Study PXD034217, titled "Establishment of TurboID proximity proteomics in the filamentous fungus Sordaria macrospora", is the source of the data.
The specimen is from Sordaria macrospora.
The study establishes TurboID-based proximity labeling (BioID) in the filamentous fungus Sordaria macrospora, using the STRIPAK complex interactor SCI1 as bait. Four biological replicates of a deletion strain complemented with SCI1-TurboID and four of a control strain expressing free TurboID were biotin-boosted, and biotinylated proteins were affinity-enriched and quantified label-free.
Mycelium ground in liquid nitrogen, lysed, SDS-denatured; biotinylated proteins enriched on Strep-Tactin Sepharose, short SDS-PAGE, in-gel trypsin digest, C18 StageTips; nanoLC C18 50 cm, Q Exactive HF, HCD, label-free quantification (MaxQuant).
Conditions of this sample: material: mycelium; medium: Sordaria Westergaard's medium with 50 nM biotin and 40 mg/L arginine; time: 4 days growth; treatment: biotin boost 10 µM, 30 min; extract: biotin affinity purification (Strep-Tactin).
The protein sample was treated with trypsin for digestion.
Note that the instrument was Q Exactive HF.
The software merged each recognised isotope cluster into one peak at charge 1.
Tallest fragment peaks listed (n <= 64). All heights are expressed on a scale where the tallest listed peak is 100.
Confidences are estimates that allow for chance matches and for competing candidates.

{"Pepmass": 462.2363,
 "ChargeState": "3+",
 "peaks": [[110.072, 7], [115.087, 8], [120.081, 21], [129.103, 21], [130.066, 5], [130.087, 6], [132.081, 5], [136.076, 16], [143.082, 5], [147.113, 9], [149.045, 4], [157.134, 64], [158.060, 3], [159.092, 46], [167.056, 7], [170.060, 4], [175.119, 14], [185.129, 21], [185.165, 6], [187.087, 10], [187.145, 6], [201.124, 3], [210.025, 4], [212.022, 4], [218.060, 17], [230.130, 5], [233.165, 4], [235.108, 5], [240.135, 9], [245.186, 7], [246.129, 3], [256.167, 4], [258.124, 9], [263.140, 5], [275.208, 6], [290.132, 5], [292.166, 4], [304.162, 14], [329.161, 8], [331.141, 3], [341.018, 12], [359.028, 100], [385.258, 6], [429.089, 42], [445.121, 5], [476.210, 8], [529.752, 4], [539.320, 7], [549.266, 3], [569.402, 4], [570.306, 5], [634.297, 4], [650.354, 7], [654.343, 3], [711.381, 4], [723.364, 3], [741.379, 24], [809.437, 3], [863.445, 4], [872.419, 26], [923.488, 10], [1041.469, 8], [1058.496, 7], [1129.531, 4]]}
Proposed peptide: AIAAWMSDTYKK - 0.99
Modified residues: none; Elemental formula: C63H97N15O18S; Error: +1.0 ppm; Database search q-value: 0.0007; Protein: G domain-containing protein (SMACR_06945, A0A8S8ZGE2); Observed mass: 1383.687 Da; Order taken from the database: A1-I2, T9-Y10
Ions assigned: 147.11 = y1 | 275.21 = y2 | 539.32 = y4 | 654.34 = y5 | 741.38 = y6 | 872.42 = y7 | 1058.50 = y8 | 529.75 = y8^2 | 1129.53 = y9 | 185.13 = b2 | 256.17 = b3 | 129.10 = y1-H2O | 130.09 = y1-NH3 | 723.36 = y6-H2O | 1041.47 = y8-NH3 | 157.13 = a2 | 329.16 = int AAW | 136.08 = imm(Y) | 159.09 = imm(W)